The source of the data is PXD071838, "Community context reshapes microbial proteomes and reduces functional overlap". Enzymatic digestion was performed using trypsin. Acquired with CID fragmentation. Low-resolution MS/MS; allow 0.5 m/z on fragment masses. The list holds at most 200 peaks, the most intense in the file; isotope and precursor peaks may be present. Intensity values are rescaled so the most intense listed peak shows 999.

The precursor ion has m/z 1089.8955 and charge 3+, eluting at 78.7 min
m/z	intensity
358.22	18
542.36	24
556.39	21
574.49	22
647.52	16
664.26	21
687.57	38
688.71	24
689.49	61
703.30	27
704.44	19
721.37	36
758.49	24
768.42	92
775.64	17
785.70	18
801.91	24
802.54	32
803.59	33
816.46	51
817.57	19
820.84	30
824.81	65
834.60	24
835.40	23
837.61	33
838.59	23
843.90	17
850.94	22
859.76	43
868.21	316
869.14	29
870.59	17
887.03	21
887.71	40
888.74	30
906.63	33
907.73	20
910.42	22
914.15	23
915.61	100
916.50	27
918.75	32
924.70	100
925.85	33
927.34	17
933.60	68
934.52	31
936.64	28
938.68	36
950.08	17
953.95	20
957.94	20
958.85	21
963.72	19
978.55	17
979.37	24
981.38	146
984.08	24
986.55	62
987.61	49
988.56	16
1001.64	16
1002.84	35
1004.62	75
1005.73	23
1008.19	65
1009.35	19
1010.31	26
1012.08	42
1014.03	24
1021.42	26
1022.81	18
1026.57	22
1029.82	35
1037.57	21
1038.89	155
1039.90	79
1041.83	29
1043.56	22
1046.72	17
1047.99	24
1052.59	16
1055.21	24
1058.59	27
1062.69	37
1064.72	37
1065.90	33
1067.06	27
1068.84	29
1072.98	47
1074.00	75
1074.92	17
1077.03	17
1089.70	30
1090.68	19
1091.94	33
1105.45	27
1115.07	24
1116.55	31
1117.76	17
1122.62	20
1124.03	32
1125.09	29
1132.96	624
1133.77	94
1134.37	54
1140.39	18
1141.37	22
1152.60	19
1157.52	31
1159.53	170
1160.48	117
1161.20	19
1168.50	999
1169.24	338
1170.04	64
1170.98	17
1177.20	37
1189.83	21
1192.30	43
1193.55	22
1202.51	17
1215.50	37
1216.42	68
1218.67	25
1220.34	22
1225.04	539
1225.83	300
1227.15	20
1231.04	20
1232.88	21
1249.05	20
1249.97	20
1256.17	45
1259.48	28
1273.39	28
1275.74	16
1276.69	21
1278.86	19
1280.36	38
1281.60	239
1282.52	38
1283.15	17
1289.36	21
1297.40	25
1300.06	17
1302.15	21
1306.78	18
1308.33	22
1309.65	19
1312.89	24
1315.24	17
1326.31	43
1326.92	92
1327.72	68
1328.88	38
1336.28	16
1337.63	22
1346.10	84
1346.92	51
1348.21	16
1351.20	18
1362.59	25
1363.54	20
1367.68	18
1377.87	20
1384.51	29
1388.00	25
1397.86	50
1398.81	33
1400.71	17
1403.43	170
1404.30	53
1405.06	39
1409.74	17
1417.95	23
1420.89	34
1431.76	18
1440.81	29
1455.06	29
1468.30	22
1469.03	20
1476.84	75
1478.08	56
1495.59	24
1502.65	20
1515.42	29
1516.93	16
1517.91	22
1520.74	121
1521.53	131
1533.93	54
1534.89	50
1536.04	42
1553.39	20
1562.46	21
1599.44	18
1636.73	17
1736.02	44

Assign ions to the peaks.
816.46 y7, 1116.55 y10, 1326.92 y12, 1397.86 y13, 868.21 y16²⁺, 924.70 y17²⁺, 981.38 y18²⁺, 1038.89 y19²⁺, 1132.96 y21²⁺, 1168.50 y22²⁺, 1225.04 y23²⁺, 1281.60 y24²⁺, 1346.10 y25²⁺, 1403.43 y26²⁺, 1520.74 y28²⁺, 933.60 b8, 1004.62 b9, 1105.45 b10, 915.61 y17-H2O²⁺ or b8-H2O, 1159.53 y22-H2O²⁺ or y22-NH3²⁺, 817.57 y7 isotope, 934.52 b8 isotope, 1005.73 b9 isotope, 1398.81 y13 isotope

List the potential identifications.
EVSFDELLATSDIISIHAPLNDATNNLINK (confidence 0.99)